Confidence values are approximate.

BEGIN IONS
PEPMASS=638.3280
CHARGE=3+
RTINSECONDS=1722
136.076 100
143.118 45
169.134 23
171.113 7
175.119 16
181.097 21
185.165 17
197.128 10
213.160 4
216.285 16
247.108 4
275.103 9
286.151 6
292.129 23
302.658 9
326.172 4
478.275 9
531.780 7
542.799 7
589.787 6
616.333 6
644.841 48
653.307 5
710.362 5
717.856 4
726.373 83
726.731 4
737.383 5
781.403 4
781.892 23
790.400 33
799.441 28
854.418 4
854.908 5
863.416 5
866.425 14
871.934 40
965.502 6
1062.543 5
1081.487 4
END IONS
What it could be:
1. GIYQYGFERPSAIQQR (99%)
Modified residues: none
Precursor error: +1.6 ppm
Matched intensity: 72%
Bonds covered: 9 of 15
Organism: Echinococcus multilocularis
Observed mass: 1911.962 Da
Stretches of unproven order: G1-I2, P10-Q15
Identified fragments:
136.08: imm(Y)
726.37: y12 2+
644.84: y11 2+
143.12: a2
871.93: y14 2+
790.40: y13 2+
799.44: y7
781.89: y13-NH3 2+
292.13: internal YQ
175.12: y1
478.28: y8 2+
542.80: y9 2+
171.11: b2
616.33: y10 2+
286.15: y2-NH3
863.42: y14-NH3 2+
781.40: y13-H2O 2+
717.86: y12-NH3 2+

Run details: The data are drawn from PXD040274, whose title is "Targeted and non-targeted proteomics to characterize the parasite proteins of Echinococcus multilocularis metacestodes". Source organism: Echinococcus multilocularis. Sample details: material: metacestode vesicle tissue; method: nanoLC C18, Q Exactive, data-dependent label-free. Protease used: trypsin. Fragmentation used: HCD.